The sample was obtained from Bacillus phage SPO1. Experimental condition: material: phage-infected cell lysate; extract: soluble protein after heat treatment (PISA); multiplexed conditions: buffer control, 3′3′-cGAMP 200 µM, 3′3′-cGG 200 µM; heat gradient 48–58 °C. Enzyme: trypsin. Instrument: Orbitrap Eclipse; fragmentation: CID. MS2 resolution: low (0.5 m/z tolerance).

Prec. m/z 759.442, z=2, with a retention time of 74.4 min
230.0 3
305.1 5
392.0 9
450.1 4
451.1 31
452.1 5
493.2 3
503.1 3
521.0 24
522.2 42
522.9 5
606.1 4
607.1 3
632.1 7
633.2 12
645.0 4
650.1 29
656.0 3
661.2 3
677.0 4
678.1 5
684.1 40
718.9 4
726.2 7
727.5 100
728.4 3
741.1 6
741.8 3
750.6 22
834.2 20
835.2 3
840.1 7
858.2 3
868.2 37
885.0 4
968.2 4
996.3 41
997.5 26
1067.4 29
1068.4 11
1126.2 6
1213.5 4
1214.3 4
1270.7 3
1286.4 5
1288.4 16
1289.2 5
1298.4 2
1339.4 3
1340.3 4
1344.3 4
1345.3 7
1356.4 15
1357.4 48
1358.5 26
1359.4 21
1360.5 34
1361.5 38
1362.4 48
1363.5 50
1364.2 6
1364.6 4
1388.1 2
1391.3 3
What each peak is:
y1 +K[TMTpro]	451.1
y2 +A	522.2
y3 +Q	650.1
y5 +AL	834.2
b1 +[TMTpro]-S	392.0
b2 +E	521.0
b3 +Y	684.1
b5 +AL	868.2
b6 +Q	996.3
b7 +A	1067.4
y3-18	632.1
y3-17	633.2
b2-18	503.1
a2	493.2
y1 isotope	452.1
y5 isotope	835.2
b7 isotope	1068.4
Peptide: [TMTpro]-SEYALQAK[TMTpro]
Chance of being right: 99%
Lower-ranked matches: none
PTMs: a TMTpro tag on the N-terminus and a TMTpro tag on K8; Matched intensity: 37%; Backbone bonds with an ion: 6 of 7; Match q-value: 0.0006; Order not shown by the fragments: A4-L5